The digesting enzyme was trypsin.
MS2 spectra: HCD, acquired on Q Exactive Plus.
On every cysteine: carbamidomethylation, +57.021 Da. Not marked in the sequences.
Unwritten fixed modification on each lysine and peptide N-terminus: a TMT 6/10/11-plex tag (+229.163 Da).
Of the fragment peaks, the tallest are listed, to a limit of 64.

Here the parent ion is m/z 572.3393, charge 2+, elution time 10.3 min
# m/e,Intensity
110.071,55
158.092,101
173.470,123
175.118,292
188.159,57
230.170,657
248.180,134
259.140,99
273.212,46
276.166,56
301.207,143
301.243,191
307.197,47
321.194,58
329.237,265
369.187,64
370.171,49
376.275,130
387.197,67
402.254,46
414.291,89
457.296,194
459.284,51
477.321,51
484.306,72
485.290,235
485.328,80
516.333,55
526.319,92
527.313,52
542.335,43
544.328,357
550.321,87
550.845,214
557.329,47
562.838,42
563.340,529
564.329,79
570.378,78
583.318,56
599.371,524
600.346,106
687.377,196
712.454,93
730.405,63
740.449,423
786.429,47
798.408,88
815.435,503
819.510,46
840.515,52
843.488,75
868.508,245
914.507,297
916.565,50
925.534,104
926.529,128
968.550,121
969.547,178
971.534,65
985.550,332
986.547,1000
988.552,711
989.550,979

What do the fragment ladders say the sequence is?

From precursor m/z 572.3393 and charge 2+, the neutral mass comes to 1142.664 Da.

y series, read from the C-terminus, starting from water plus a proton (19.018):
y1 175.118: +156.100 = R
y2 276.166: +101.048 = T
y ion 600.346: +324.180 = a gap, not read here
y ion 687.377: +87.031 = S
y ion 815.435: +128.058 = Q
The whole peptide (MH+) lies 328.24 above the last y ion, matching V with the terminal +229.16

b series from the N-terminal end, starting value H+ (1.007):
b1 329.237: +328.230 = V with the terminal +229.16
b2 457.296: +128.059 = Q
b3 544.328: +87.032 = S
b5 740.449: +196.121 = possibly P + V (order not shown)
b6 868.508: +128.059 = Q
b7 969.547: +101.039 = T
Between the last b ion and the whole peptide (MH+ - H2O): 156.11 = R

From these steps alone: VQS{196.121}QTR.

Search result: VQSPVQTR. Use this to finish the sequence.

- PV: calculated 196.121, observed 196.121
Its calculated mass is 1142.661 Da, and the precursor gives 1142.664.

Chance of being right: 99%
Fragment annotation: 158.092 y1-17 | 175.118 y1 | 230.170 whole tag | 259.140 y2-17 | 276.166 y2 | 301.243 a1 | 329.237 b1 | 387.197 y3-17 | 457.296 b2 | 516.333 a3 | 526.319 b3-18 | 544.328 b3 | 583.318 y5-17 | 600.346 y5 | 687.377 y6 | 712.454 a5 | 740.449 b5 | 798.408 y7-17 | 815.435 y7 | 840.515 a6 | 868.508 b6 | 969.547 b7